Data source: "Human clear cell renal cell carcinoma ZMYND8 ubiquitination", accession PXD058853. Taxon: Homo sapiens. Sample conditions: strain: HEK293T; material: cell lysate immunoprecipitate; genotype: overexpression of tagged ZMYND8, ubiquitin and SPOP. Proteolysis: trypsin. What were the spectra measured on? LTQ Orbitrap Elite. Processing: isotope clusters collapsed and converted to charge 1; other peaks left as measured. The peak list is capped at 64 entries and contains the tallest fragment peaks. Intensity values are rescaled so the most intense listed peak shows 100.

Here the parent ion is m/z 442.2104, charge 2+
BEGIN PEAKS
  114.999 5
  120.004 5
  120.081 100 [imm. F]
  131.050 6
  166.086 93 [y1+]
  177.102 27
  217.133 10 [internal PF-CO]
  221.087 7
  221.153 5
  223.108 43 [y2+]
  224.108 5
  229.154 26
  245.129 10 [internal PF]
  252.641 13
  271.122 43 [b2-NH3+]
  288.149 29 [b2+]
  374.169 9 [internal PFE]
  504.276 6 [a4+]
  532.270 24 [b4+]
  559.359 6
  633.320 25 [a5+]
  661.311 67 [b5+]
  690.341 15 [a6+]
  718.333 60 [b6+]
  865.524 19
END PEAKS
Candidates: {"MRPFEGF": "95%"}
Modifications: none; Elemental formula: C41H58N10O10S; Matched intensity: 81%; Backbone bonds with an ion: 4 of 6; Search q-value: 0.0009; From protein: Heterogeneous nuclear ribonucleoprotein U-like protein 1 (HNRNPUL1, Q9BUJ2); Location: 518-524; Precursor neutral mass: 882.406 Da; Peptide ends: one end was not made by the enzyme